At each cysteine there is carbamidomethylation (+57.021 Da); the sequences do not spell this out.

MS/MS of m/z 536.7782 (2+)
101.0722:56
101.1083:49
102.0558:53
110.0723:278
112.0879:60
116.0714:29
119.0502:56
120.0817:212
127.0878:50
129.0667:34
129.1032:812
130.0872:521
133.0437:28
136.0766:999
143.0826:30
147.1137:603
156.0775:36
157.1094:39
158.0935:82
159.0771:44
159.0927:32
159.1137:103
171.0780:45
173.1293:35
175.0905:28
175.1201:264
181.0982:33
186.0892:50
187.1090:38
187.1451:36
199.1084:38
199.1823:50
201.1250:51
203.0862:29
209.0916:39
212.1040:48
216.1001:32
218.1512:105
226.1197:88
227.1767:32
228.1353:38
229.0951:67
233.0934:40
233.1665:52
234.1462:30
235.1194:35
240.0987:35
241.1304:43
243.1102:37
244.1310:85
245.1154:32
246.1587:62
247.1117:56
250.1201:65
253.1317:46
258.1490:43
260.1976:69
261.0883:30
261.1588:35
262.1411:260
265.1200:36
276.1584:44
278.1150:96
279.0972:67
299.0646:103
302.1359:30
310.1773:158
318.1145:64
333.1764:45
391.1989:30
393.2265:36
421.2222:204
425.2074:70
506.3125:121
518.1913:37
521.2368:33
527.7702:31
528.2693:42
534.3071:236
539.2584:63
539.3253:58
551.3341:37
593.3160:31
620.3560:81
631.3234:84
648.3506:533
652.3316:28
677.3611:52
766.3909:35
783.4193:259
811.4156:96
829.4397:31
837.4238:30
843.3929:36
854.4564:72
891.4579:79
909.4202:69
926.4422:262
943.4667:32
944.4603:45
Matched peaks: 147.1137 (y1); 262.1411 (y2); 425.2074 (y3); 652.3316 (y5); 421.2222 (b3); 534.3071 (b4); 648.3506 (b5); 811.4156 (b6); 926.4422 (b7); 129.1032 (y1-18); 130.0872 (y1-17); 244.1310 (y2-18); 245.1154 (y2-17); 521.2368 (y4-18); 241.1304 (b2-17); 631.3234 (b5-17); 909.4202 (b7-17); 393.2265 (a3); 506.3125 (a4); 620.3560 (a5); 783.4193 (a6); 527.7702 (precursor-18^2); 528.2693 (precursor-17^2); 228.1353 (int. LN); 247.1117 (int. TY-18); 250.1201 (int. NY-28); 265.1200 (int. TY); 278.1150 (int. NY); 279.0972 (int. YD); 391.1989 (int. YLN); 101.1083 (immonium K); 112.0879 (immonium R-17); 136.0766 (immonium Y)
Best candidate: RTYLNYDK (prob. 0.99)
PTMs: none | Molecular formula: C48H73N13O15 | Monoisotopic mass: 1071.5349 Da | Error: +6.5 ppm | Protein match: Uricase (CAALFM_C200180CA, Q5ACV3) | Protein positions: 132-139 | Protein's organism: Candida albicans

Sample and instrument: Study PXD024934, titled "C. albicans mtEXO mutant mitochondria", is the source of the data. This one is from Candida albicans. The study examines how loss of the main mitochondrial RNA-degrading complex (mtEXO) changes the mitochondrial proteome of Candida albicans. Proteins from mitochondria isolated from mutant and control strains were compared by LC-MS/MS. Experimental condition: material: isolated mitochondria; extract: FASP trypsin digest. The proteins had been digested by trypsin. MS instrument: LTQ Orbitrap Elite | fragmentation: HCD.